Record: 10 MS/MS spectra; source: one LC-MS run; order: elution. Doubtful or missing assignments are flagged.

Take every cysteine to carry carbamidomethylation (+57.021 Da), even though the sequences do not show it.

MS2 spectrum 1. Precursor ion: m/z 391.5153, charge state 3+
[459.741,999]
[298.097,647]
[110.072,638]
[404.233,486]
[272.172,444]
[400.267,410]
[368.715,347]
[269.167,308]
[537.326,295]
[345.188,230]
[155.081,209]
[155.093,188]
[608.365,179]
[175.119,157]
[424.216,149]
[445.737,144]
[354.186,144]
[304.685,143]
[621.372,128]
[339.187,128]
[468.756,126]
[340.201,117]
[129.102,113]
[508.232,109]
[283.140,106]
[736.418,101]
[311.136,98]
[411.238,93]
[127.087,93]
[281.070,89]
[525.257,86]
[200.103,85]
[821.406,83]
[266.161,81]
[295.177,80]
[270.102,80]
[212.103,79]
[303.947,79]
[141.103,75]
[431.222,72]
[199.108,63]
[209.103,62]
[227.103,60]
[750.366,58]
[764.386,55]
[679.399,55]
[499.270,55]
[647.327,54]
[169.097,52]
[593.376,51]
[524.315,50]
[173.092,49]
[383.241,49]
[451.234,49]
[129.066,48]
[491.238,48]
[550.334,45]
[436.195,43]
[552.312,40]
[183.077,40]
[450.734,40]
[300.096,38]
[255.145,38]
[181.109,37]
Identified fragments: nothing assigned
Leading candidate: unidentified
Some peaks fit a peptide that may have been co-isolated: HCPLKAPGGPEAGAAHKPR/5 at m/z 391.01, with y1 (175.12), y2 (272.17), b2 (298.10), y3 (400.27), b4 (508.23), y4 (537.33), y5 (608.37), y6 (679.40), y7 (736.42)

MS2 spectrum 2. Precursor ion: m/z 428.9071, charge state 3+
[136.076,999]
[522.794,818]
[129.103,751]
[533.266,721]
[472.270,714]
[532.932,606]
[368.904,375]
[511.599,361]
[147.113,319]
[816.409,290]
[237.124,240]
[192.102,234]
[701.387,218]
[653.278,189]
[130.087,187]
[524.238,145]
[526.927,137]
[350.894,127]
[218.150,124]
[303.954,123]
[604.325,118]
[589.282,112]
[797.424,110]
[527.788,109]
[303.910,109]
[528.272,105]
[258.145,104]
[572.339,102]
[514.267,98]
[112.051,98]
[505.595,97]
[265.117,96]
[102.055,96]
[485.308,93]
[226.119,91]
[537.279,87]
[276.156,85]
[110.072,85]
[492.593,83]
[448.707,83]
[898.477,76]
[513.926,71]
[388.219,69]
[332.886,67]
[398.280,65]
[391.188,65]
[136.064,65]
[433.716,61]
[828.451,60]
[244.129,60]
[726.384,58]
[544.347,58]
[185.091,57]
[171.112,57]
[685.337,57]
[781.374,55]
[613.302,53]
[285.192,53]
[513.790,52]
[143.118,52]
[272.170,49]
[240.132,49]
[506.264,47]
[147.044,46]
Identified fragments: nothing assigned
Leading candidate: none found

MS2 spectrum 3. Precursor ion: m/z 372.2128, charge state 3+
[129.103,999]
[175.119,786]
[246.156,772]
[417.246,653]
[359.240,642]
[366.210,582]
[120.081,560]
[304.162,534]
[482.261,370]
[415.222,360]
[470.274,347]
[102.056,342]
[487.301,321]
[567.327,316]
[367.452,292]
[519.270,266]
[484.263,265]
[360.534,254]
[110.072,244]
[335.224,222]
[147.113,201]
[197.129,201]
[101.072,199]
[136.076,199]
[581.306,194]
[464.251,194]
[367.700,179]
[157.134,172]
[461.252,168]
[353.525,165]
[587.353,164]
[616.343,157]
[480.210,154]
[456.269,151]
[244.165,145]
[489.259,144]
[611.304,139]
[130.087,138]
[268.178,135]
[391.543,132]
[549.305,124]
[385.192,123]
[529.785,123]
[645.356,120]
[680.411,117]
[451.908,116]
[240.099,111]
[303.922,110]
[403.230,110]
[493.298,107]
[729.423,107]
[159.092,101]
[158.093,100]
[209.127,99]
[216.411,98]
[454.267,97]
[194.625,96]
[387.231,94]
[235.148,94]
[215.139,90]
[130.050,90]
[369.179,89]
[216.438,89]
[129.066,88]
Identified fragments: nothing assigned
Leading candidate: no confident match

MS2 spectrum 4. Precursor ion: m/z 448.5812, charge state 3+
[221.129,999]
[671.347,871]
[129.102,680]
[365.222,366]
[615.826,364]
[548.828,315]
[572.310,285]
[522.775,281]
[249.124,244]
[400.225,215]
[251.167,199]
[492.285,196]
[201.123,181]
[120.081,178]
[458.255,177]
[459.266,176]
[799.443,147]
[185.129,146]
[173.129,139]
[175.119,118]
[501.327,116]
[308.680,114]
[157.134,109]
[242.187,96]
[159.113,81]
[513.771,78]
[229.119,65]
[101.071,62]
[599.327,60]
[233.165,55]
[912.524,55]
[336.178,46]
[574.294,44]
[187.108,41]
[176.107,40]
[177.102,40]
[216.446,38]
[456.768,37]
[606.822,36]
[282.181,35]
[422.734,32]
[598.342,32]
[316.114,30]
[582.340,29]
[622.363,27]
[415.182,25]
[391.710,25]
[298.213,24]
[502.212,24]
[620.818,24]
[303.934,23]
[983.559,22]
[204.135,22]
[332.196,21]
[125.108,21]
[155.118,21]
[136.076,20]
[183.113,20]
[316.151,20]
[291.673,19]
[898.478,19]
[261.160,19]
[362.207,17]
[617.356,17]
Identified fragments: immonium Q (101.07), y1 (175.12), a2 (201.12), b2 (229.12), b7-17^2 (391.71), b7^2 (400.23), b8^2 (456.77), b9^2 (492.29), y11-18^2 (606.82), y11^2 (615.83), b7 (799.44), y8-18 (898.48), b8 (912.52), b9 (983.56)
Leading candidate: IDAKKDQLADAR
P(correct): 30%

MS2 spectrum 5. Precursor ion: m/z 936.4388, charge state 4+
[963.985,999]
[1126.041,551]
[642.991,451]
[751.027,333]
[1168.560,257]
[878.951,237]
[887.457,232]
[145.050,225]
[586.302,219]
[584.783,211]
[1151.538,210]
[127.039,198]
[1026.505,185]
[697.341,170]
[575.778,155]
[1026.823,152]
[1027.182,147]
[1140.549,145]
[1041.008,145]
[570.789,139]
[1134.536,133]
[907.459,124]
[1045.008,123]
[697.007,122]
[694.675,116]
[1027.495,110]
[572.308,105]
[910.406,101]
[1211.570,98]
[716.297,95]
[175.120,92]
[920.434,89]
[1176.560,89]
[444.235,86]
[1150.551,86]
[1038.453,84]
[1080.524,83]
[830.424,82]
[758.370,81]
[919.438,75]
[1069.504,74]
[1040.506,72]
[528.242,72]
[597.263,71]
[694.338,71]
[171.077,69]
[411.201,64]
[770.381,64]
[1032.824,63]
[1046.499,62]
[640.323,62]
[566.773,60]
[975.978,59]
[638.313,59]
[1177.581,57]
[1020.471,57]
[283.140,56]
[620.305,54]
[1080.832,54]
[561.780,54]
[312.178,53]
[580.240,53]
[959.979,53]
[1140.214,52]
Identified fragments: nothing assigned
Leading candidate: no confident match

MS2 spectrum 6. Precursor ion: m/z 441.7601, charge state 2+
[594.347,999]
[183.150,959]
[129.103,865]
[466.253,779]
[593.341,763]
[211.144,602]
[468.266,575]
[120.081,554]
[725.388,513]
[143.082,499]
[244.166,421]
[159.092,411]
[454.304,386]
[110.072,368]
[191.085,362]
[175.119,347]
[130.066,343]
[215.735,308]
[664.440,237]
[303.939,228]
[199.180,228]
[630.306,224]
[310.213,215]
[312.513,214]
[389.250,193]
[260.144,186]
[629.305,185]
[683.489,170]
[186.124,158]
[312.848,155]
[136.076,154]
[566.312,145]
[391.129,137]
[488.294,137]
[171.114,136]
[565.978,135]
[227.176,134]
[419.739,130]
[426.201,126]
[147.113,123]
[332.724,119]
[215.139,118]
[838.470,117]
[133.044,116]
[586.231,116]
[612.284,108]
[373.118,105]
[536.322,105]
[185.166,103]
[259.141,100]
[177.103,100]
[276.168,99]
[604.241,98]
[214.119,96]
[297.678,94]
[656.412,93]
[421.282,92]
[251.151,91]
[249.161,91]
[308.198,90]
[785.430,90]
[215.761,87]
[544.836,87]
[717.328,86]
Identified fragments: y1-18 (129.10), y1 (147.11), a2 (191.09), y2 (244.17), y6^2 (332.72), y4 (454.30), y6 (664.44)
Leading candidate: SMPIPIPK
P(correct): 65%
Apparently also in the isolation window: KDAQWVGFITR/3 at m/z 440.91, with y1 (175.12), y2 (276.17), y3 (389.25), y4 (536.32), y5 (593.34), b5 (629.31)

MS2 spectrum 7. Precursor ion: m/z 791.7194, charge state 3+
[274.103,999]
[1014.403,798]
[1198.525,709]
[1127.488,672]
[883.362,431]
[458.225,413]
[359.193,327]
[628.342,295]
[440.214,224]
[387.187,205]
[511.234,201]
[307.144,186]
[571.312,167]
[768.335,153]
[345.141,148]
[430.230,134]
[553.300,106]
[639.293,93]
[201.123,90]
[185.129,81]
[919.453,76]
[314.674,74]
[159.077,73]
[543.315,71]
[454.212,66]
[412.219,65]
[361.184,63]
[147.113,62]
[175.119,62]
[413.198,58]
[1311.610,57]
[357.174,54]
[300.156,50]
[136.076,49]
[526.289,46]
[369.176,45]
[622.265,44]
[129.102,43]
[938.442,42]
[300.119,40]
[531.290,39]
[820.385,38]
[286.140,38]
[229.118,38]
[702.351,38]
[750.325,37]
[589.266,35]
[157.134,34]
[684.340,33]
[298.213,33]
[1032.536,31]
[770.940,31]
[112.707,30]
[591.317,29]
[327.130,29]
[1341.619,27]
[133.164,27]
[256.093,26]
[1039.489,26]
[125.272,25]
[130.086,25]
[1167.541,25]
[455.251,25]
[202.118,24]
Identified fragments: nothing assigned
Leading candidate: no confident match

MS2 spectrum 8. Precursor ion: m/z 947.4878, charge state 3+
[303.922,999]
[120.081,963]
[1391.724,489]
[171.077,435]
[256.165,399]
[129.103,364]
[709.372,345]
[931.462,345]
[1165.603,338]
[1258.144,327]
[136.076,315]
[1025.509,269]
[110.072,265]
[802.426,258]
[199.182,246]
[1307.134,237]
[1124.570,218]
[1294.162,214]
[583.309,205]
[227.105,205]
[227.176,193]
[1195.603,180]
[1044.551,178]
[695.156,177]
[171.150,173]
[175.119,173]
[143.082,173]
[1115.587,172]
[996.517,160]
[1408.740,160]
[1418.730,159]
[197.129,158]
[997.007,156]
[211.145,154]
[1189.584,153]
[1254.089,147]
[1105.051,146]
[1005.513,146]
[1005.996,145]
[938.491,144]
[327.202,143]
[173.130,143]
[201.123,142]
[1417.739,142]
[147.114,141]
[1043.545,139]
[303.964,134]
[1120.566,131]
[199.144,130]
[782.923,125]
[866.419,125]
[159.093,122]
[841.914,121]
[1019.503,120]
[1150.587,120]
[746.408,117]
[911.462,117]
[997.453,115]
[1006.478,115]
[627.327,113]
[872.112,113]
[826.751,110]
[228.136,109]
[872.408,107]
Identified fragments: nothing assigned
Leading candidate: no confident match

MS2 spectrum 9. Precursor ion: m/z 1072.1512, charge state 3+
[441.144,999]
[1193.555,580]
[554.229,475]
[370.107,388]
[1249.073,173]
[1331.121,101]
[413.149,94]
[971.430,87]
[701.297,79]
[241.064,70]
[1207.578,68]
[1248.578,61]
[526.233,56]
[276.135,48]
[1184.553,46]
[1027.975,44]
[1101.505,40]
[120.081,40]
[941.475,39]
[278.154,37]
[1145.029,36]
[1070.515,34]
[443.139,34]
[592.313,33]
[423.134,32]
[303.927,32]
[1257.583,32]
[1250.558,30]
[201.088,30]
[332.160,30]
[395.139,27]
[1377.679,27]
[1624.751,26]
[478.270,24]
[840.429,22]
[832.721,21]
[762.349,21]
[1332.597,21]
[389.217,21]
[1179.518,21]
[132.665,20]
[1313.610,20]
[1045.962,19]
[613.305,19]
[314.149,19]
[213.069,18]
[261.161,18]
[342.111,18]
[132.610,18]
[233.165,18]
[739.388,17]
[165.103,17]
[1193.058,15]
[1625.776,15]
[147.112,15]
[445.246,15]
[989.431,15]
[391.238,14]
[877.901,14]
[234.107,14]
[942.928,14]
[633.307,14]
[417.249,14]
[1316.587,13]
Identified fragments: nothing assigned
Leading candidate: no reliable match

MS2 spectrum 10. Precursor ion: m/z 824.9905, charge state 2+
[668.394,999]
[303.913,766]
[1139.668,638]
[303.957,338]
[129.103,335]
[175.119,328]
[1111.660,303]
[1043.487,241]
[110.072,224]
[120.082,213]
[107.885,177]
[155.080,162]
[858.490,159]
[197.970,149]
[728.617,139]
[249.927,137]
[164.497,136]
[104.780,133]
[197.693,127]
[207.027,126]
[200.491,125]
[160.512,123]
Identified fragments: nothing assigned
Leading candidate: not identified

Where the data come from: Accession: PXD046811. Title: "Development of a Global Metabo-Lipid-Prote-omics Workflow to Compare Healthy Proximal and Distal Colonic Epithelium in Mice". Derived from Mus musculus. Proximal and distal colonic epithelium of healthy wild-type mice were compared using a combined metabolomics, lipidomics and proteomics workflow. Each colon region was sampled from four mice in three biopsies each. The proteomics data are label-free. Sample details: genotype: wild type; health: healthy. Digest: trypsin. Fragmentation was carried out by HCD, with Q Exactive HF-X as the instrument.